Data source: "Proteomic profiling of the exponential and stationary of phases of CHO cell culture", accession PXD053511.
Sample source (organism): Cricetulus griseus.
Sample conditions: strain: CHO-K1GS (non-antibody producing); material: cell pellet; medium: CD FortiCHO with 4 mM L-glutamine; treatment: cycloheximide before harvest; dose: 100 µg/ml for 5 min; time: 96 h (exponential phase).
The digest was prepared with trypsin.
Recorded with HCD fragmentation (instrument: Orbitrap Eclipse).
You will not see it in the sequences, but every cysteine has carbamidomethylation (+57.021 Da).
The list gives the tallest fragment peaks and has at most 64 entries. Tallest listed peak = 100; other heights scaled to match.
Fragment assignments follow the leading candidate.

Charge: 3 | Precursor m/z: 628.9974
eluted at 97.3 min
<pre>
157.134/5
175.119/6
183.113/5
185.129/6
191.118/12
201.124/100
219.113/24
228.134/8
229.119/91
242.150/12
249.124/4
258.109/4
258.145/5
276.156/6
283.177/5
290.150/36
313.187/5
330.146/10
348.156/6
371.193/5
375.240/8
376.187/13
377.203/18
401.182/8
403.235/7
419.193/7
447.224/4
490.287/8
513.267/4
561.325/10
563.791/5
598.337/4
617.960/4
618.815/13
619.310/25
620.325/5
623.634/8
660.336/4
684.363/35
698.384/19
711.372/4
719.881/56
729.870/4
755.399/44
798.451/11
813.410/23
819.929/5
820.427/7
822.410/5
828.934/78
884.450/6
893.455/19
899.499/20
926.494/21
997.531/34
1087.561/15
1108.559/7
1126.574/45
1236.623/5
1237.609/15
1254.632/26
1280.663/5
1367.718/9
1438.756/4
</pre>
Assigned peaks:
* 276.156 = y2
* 377.203 = y3
* 490.287 = y4
* 561.325 = y5
* 698.384 = y6
* 813.410 = y7
* 926.494 = y8
* 997.531 = y9
* 1126.574 = y10
* 563.791 = y10++
* 1254.632 = y11
* 1367.718 = y12
* 684.363 = y12++
* 1438.756 = y13
* 719.881 = y13++
* 755.399 = y14++
* 828.934 = y15++
* 893.455 = y16++
* 229.119 = b2
* 376.187 = b3
* 447.224 = b4
* 258.145 = y2-H2O
* 1108.559 = y10-H2O
* 1236.623 = y11-H2O
* 1237.609 = y11-NH3
* 618.815 = y11-H2O++
* 619.310 = y11-NH3++
* 711.372 = y13-NH3++
* 819.929 = y15-H2O++
* 820.427 = y15-NH3++
* 884.450 = y16-H2O++
* 201.124 = a2
* 157.134 = AL-CO internal
* 185.129 = AL internal
* 191.118 = FA-CO internal
* 219.113 = FA internal
* 242.150 = LQ internal
* 258.109 = QE internal
* 290.150 = FAA internal
* 313.187 = ALQ internal
* 330.146 = EFA-H2O internal
* 348.156 = EFA internal
* 371.193 = LQE internal
* 403.235 = FAAL internal
* 419.193 = EFAA internal
Shortlist:
* VEFAALQEALDHALTEK	very high
PTMs: none; Formula: C84H133N21O28; Theoretical neutral mass: 1883.9629 Da; Precursor mass error: +4.0 ppm; Bonds covered: 15 of 16; Measured neutral mass: 1883.970 Da; Order not fixed by the main ion series: E16-K17
Apparently also in the isolation window: GLGMTLSYLFR, 2+, precursor 629.34. Ions: y1 175.119, b3 228.134, y4 598.337, b7 660.336, y6 798.451, y7 899.499, y9 1087.561